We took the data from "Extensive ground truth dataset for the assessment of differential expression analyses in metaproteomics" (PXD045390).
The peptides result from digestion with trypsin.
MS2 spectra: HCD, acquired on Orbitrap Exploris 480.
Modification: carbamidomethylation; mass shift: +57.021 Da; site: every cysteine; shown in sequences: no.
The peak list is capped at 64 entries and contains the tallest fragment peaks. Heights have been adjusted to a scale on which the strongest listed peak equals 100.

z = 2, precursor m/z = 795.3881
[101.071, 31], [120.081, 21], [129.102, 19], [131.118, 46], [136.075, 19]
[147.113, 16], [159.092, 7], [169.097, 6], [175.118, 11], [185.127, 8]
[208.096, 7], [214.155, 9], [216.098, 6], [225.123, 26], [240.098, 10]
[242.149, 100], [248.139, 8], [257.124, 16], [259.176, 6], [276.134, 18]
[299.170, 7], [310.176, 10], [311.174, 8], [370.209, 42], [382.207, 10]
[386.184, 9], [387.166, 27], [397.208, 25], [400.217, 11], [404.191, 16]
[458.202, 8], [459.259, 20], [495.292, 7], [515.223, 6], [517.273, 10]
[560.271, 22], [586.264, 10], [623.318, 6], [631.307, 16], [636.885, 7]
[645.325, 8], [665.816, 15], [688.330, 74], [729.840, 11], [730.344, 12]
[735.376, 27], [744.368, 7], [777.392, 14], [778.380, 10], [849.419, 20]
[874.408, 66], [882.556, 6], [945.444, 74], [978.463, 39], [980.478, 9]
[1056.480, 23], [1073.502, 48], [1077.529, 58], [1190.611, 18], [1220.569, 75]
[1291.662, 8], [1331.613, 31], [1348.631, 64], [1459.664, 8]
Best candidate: IQQFQAWGAYSYK
Confidence in the match: 0.99
Elemental formula: C76H104N18O20
Mass error: -3.6 ppm
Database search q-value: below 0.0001
Measured neutral mass: 1588.762 Da
Stretches of unproven order: I1-Q2
Matched peaks: 242.15 -> b2; 1220.57 -> y10; 945.44 -> y8; 688.33 -> y6; 874.41 -> y7; 1348.63 -> y11; 1073.50 -> y9; 370.21 -> b3; 101.07 -> imm. Q; 1331.61 -> y11-17; 225.12 -> b2-17; 397.21 -> y3; 1056.48 -> y9-17; 560.27 -> y4; 120.08 -> imm. F; 136.08 -> imm. Y; 129.10 -> y1-18; 276.13 -> internal-QF; 147.11 -> y1; 631.31 -> y5; 257.12 -> internal-QQ; 404.19 -> internal-QQF; 665.82 -> y11-18^2; 730.34 -> y12-18^2 isotope; 729.84 -> y12-18^2; 310.18 -> y2; 517.27 -> b4; 214.16 -> a2; 386.18 -> internal-QAW; 1459.66 -> y12-17; 248.14 -> internal-QF-28; 159.09 -> imm. W
Apparently also in the isolation window: ALNTLVENPAFTGSR (2+), giving 175.12 -> y1; 185.13 -> b2; 299.17 -> b3; 400.22 -> b4; 735.38 -> y7; 849.42 -> y8; 978.46 -> y9; 1077.53 -> y10; 1190.61 -> y11; 1291.66 -> y12